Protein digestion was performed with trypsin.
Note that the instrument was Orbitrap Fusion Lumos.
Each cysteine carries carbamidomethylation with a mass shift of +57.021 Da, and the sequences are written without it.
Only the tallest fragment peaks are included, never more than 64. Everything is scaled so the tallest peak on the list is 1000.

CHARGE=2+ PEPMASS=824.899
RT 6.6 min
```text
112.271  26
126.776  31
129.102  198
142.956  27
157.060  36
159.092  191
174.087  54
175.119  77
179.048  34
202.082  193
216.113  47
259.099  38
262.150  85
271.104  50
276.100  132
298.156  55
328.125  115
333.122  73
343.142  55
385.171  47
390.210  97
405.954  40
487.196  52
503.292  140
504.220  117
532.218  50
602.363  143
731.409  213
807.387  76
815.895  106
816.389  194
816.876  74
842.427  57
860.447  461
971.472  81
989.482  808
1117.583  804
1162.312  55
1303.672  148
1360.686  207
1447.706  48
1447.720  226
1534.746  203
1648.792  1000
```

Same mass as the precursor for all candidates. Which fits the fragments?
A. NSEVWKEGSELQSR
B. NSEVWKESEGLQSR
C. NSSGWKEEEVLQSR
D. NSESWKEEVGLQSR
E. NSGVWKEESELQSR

NSSGWKEEEVLQSR, choice C. Looking at matched b and y ions, we get 7 for A, 7 for B, 15 for C, 7 for D and 8 for E.

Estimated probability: 99%
Assignments: imm. W at 159.092; a2 at 174.087; y1 at 175.119; b2 at 202.082; y2 at 262.150; b3-H2O at 271.104; b4-H2O at 328.125; y3 at 390.210; y4 at 503.292; a5 at 504.220; b5 at 532.218; y5 at 602.363; y6 at 731.409; p-H2O++ at 815.895; p-NH3++ at 816.389; y7-H2O at 842.427; y7 at 860.447; y8-H2O at 971.472; y8 at 989.482; y9 at 1117.583; y10 at 1303.672; y11 at 1360.686; y12 at 1447.720; y13 at 1534.746; p at 1648.792